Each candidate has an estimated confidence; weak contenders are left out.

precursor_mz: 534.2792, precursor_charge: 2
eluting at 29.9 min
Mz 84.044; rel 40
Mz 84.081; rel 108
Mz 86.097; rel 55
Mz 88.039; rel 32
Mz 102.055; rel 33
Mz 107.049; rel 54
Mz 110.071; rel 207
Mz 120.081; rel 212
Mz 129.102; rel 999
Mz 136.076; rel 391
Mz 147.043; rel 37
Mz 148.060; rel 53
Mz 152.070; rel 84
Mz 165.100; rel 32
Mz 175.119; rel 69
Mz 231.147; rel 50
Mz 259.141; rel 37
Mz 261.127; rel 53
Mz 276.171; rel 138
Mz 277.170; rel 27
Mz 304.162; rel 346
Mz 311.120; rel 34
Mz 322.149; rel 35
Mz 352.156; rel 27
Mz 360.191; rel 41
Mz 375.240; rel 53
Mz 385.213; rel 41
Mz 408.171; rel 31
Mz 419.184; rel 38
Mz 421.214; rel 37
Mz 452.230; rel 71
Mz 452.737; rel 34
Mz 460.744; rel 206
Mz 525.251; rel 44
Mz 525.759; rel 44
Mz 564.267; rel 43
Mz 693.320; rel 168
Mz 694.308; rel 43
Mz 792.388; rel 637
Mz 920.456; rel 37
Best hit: FKVERPEY - very strong, 99%
Modified residues: none | Molecular formula: C50H74N12O14 | Monoisotopic mass: 1066.5447 Da | Explained intensity: 48% | Protein match: Oxaloacetate tautomerase FAHD1, mitochondrial (FAHD1, Q2HJ98) | Species: Bos taurus | Measured neutral mass: 1066.544 Da | Residues the ladder does not order: E7-Y8
Peak annotations: y2 at 311.120, y3 at 408.171, y4 at 564.267, y5 at 693.320, y6 at 792.388, y7++ at 460.744, b2 at 276.171, b3 at 375.240, y7-NH3++ at 452.230, b2-NH3 at 259.141, parent-NH3++ at 525.759, imm(E-H2O) at 84.044, imm(K-NH3) at 84.081, imm(E) at 102.055, imm(F) at 120.081, imm(Y) at 136.076

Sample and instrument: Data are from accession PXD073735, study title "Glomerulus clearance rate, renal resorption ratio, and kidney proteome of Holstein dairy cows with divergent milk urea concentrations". Derived from Bos taurus. Recorded for this sample: strain: German Holstein; material: kidney cortex and medulla; medium: total mixed ration, 15% crude protein. Digestion of the proteins employed trypsin. Instrument = Q Exactive HF.